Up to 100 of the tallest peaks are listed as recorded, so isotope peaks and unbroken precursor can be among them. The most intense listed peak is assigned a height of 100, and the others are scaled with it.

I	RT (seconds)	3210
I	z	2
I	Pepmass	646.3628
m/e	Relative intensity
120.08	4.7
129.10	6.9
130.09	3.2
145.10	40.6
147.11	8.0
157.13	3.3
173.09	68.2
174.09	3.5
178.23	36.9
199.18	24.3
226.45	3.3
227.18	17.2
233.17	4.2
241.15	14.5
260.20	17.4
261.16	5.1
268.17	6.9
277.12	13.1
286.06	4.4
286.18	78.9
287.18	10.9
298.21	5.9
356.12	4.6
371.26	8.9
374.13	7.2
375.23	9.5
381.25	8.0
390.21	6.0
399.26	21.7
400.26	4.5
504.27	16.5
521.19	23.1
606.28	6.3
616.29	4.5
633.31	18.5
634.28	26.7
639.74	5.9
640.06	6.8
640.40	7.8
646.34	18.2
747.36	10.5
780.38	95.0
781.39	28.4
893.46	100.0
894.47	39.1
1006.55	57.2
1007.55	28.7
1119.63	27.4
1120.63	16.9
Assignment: TALLIFEEDIK
Certainty: 0.99
PTMs: none
Calculated mass: 1290.7071 Da
Precursor mass error: +3.0 ppm
Share of listed intensity explained: 83%
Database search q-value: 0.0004
Observed mass: 1290.711 Da
Order not shown by the fragments: T1-A2
Fragment assignments: y1 +K = 147.11, y2 +I = 260.20, y3 +D = 375.23, y4 +E = 504.27, y5 +E = 633.31, y6 +F = 780.38, y7 +I = 893.46, y8 +L = 1006.55, y9 +L = 1119.63, b2 +TA = 173.09, b3 +L = 286.18, b4 +L = 399.26, y1-18 = 129.10, y1-17 = 130.09, y5-17 = 616.29, b3-18 = 268.17, b4-18 = 381.25, a2 = 145.10, int LL-28 = 199.18, int LL = 227.18, int IF-28 = 233.17, int IF = 261.16, int FE = 277.12, int ALL = 298.21, int FEED = 521.19, imm(F) = 120.08, b2+i = 174.09, b3+i = 287.18, b4+i = 400.26, y6+i = 781.39, y7+i = 894.47, y8+i = 1007.55, y9+i = 1120.63

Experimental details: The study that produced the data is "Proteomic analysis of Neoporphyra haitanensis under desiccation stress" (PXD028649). Species sampled: Pyropia haitanensis. Sample conditions: material: thalli; treatment: hydrated (control). Digestion was done with trypsin. Instrument: Orbitrap Fusion Lumos, HCD.